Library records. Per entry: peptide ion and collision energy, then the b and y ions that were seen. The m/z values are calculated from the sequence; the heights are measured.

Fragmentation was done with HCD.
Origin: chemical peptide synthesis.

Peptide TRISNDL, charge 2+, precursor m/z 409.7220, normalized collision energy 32
-----
132.102 / 370 [y1]
229.640 / 30 [b4(2+)]
247.129 / 110 [y2]
258.156 / 290 [b2]
344.175 / 40 [b6(2+)]
371.240 / 150 [b3]
458.272 / 180 [b4]
572.315 / 490 [b5]
687.342 / 999 [b6]
-----

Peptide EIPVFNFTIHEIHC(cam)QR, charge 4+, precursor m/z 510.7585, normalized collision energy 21
-----
243.134 / 89 [b2]
357.179 / 11 [y5(2+)]
485.570 / 11 [y11(3+)]
490.230 / 22 [y7(2+)]
534.593 / 89 [y12(3+)]
546.772 / 22 [y8(2+)]
567.616 / 44 [y13(3+)]
597.296 / 22 [y9(2+)]
599.967 / 999 [y14(3+)]
670.830 / 11 [y10(2+)]
727.852 / 22 [y11(2+)]
801.386 / 67 [y12(2+)]
-----

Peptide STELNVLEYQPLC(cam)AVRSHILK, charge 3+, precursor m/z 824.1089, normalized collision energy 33
-----
147.113 / 160 [y1]
187.144 / 40 [y3(2+)]
189.087 / 140 [b2]
260.197 / 220 [y2]
318.130 / 270 [b3]
373.281 / 70 [y3]
431.214 / 110 [b4]
545.257 / 60 [b5]
644.325 / 60 [b6]
647.377 / 310 [y11(2+)]
711.406 / 60 [y12(2+)]
753.473 / 90 [y6]
792.938 / 170 [y13(2+)]
857.459 / 210 [y14(2+)]
914.001 / 250 [y15(2+)]
923.578 / 70 [y8]
963.535 / 100 [y16(2+)]
1020.557 / 80 [y17(2+)]
1083.609 / 170 [y9]
1196.693 / 70 [y10]
1293.746 / 999 [y11]
1421.805 / 90 [y12]
1584.868 / 70 [y13]
-----

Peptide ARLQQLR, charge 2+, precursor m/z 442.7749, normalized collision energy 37
-----
175.119 / 999 [y1]
228.146 / 190 [b2]
235.148 / 70 [b4(2+)]
288.203 / 70 [y2]
299.177 / 40 [b5(2+)]
341.230 / 50 [b3]
407.256 / 60 [y6(2+)]
416.262 / 220 [y3]
469.288 / 310 [b4]
544.320 / 340 [y4]
597.347 / 450 [b5]
657.404 / 629 [y5]
710.431 / 100 [b6]
-----

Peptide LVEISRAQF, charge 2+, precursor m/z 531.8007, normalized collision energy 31
-----
166.086 / 50 [y1]
213.160 / 330 [b2]
342.202 / 110 [b3]
521.283 / 30 [y4]
608.315 / 230 [y5]
698.420 / 20 [b6]
721.399 / 280 [y6]
769.457 / 10 [b7]
850.442 / 999 [y7]
897.515 / 30 [b8]
949.510 / 110 [y8]
-----

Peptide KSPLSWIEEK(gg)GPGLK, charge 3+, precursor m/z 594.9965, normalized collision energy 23
-----
147.113 / 180 [y1]
216.134 / 210 [b2]
260.197 / 30 [y2]
350.195 / 50 [b6(2+)]
357.219 / 110 [y6(2+)]
406.737 / 80 [b7(2+)]
414.271 / 220 [y4]
421.740 / 140 [y7(2+)]
426.271 / 80 [b4]
471.293 / 549 [y5]
486.261 / 320 [y8(2+)]
513.303 / 90 [b5]
535.779 / 30 [b9(2+)]
542.803 / 190 [y9(2+)]
635.843 / 90 [y10(2+)]
656.848 / 350 [b10(2+)]
679.359 / 120 [y11(2+)]
685.359 / 120 [b11(2+)]
699.382 / 509 [b6]
713.430 / 210 [y6]
735.901 / 20 [y12(2+)]
762.396 / 60 [b13(2+)]
784.428 / 999 [y13(2+)]
812.466 / 320 [b7]
818.938 / 280 [b14(2+)]
827.944 / 939 [y14(2+)]
842.473 / 270 [y7]
941.509 / 140 [b8]
971.516 / 470 [y8]
1070.552 / 60 [b9]
1084.600 / 50 [y9]
-----

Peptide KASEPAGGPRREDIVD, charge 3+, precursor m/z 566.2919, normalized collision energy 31
-----
200.139 / 36 [b2]
557.286 / 18 [y10(2+)]
641.325 / 291 [b7]
676.339 / 18 [b13(2+)]
705.852 / 54 [y13(2+)]
749.368 / 708 [y14(2+)]
784.887 / 999 [y15(2+)]
-----

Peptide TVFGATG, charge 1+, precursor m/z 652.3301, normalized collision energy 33
-----
177.087 / 260 [y2]
201.123 / 999 [b2]
248.124 / 60 [y3]
305.146 / 40 [y4]
348.192 / 80 [b3]
405.213 / 130 [b4]
452.214 / 250 [y5]
476.250 / 70 [b5]
-----

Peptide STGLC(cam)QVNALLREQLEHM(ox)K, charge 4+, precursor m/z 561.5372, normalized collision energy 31
-----
147.113 / 70 [y1]
189.087 / 190 [b2]
246.108 / 60 [b3]
294.148 / 80 [y2]
359.193 / 80 [b4]
431.207 / 90 [y3]
438.240 / 20 [y10(3+)]
461.919 / 20 [y11(3+)]
519.223 / 70 [b5]
543.772 / 30 [y8(2+)]
560.250 / 30 [y4]
600.314 / 320 [y9(2+)]
628.985 / 240 [y15(3+)]
647.282 / 100 [b6]
656.856 / 300 [y10(2+)]
657.353 / 120 [b12(2+)]
692.374 / 420 [y11(2+)]
746.350 / 30 [b7]
749.396 / 999 [y12(2+)]
798.930 / 380 [y13(2+)]
862.959 / 210 [y14(2+)]
942.975 / 170 [y15(2+)]
-----

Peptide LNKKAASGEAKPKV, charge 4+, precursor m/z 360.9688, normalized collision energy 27
-----
118.086 / 160 [y1]
172.121 / 40 [y3(2+)]
228.134 / 110 [b2]
236.168 / 10 [y4(2+)]
242.666 / 20 [b4(2+)]
246.181 / 140 [y2]
271.687 / 310 [y5(2+)]
278.184 / 60 [b5(2+)]
313.703 / 20 [b6(2+)]
336.208 / 70 [y6(2+)]
343.234 / 779 [y3]
357.219 / 100 [b7(2+)]
362.549 / 20 [y11(3+)]
364.719 / 110 [y7(2+)]
385.730 / 40 [b8(2+)]
399.231 / 60 [b12(3+)]
405.247 / 200 [y12(3+)]
408.235 / 290 [y8(2+)]
441.930 / 200 [b13(3+)]
443.261 / 999 [y13(3+)]
443.753 / 160 [y9(2+)]
450.251 / 160 [b9(2+)]
471.329 / 90 [y4]
479.272 / 120 [y10(2+)]
484.324 / 10 [b4]
485.769 / 70 [b10(2+)]
542.366 / 170 [y5]
543.319 / 270 [y11(2+)]
549.817 / 30 [b11(2+)]
555.361 / 30 [b5]
598.343 / 20 [b12(2+)]
607.367 / 60 [y12(2+)]
626.398 / 20 [b6]
671.409 / 50 [y6]
728.430 / 110 [y7]
815.462 / 70 [y8]
886.499 / 20 [y9]
899.495 / 30 [b9]
957.536 / 10 [y10]
970.532 / 10 [b10]
-----

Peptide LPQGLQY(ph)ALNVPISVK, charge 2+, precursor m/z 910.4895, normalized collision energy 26
-----
147.113 / 70 [y1]
211.144 / 80 [b2]
246.181 / 60 [y2]
333.213 / 220 [y3]
339.203 / 80 [b3]
396.224 / 110 [b4]
446.297 / 10 [y4]
509.308 / 150 [b5]
543.350 / 999 [y5]
637.367 / 120 [b6]
642.419 / 140 [y6]
712.881 / 20 [y12(2+)]
756.461 / 160 [y7]
805.421 / 200 [y14(2+)]
853.948 / 939 [y15(2+)]
869.545 / 100 [y8]
880.396 / 90 [b7]
940.583 / 130 [y9]
951.434 / 130 [b8]
1064.518 / 130 [b9]
1178.561 / 150 [b10]
1183.612 / 160 [y10]
1277.629 / 589 [b11]
1311.671 / 110 [y11]
1374.682 / 10 [b12]
1424.755 / 50 [y12]
1481.776 / 160 [y13]
1487.766 / 60 [b13]
-----